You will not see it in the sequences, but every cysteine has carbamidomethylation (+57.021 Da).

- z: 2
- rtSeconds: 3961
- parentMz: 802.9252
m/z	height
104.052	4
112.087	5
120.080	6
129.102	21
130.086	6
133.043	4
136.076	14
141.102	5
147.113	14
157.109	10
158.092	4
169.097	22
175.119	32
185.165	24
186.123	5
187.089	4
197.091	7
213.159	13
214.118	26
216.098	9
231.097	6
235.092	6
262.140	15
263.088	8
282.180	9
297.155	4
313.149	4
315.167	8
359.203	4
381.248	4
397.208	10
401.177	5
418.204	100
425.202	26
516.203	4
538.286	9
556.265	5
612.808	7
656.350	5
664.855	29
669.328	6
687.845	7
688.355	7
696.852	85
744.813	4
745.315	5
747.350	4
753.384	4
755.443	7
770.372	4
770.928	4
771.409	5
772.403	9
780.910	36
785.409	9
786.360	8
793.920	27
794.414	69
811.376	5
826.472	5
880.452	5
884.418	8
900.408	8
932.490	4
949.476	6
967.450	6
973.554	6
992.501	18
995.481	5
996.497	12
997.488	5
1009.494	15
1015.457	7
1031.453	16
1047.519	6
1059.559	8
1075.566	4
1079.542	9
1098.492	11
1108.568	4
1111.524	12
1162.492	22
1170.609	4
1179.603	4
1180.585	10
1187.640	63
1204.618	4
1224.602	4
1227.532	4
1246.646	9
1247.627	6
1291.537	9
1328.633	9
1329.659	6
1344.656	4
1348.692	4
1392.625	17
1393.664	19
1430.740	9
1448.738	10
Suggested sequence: RTTPSIVAFVDGGER
Posterior probability: 99%
Theoretical neutral mass: 1603.8318 Da; Share of listed intensity explained: 33%; Backbone bonds with an ion: 8 of 14; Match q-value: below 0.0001; Source protein: Chaperone protein DnaK (dnaK, A0A6N2W131); Organism: Bacteroides intestinalis; Neutral mass: 1603.836 Da
Ions assigned:
175.119 y1
418.204 y4
949.476 y9
1246.646 y12
1448.738 y14
359.203 b3
755.443 b7
826.472 b8
973.554 b9
1187.640 b11
1430.740 b14
157.109 y1-H2O
158.092 y1-NH3
401.177 y4-NH3
516.203 y5-NH3
1329.659 y13-H2O
1170.609 b11-NH3
793.920 precursor-H2O++
794.414 precursor-NH3++
112.087 immonium R-NH3
120.080 immonium F
Probable co-eluting peptide: VNTEMM[Oxidation]NTMIYDK, charge 2, m/z 803.35; its peaks: y1 147.113, b2 214.118, y2 262.140, b3 315.167, y3 425.202, y4 538.286, y5 669.328, y6 770.372, y7 884.418, y8 1031.453, y9 1162.492, y10 1291.537

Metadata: Protease used: trypsin. Fragmentation by HCD; spectra measured on Orbitrap Exploris 480.